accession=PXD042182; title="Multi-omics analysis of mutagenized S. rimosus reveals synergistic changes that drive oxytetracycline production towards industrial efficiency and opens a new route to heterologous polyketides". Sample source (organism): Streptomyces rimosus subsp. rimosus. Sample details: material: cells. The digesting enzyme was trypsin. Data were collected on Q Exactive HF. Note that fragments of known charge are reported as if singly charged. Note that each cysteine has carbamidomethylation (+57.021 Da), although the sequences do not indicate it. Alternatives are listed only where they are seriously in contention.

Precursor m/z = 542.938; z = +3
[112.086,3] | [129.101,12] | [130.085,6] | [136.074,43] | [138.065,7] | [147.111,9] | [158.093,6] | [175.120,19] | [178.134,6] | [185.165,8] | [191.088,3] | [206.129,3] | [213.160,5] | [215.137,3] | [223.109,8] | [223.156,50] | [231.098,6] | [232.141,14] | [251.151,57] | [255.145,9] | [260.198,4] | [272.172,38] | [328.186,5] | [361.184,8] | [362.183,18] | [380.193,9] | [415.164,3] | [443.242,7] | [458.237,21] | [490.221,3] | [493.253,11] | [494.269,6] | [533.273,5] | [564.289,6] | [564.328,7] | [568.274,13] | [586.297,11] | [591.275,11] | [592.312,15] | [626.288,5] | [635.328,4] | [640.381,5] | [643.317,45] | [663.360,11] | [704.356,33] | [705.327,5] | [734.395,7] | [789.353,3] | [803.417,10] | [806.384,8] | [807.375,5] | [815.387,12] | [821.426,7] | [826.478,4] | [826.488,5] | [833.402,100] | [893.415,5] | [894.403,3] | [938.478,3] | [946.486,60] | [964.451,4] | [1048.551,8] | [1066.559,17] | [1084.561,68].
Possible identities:
* VAAHNVAASYGQGEPR	0.99
Share of listed intensity explained: 29% | Bonds covered: 9 of 15 | From protein: NADH dehydrogenase (ndh, A0ABY3YU93) | Protein's organism: Streptomyces rimosus | Observed mass: 1625.792 Da | Residues the ladder does not order: V1-N5, V6-A7, G13-E14
Peak annotations:
112.086 imm(R-NH3)
136.074 imm(Y)
158.093 y1-NH3
175.120 y1
255.145 y2-NH3
272.172 y2
458.237 y4
493.253 b5
586.297 y5
626.288 y6-NH3
643.317 y6
663.360 b7
734.395 b8
789.353 y7-NH3
803.417 b9-H2O
806.384 y7
821.426 b9
893.415 y8
964.451 y9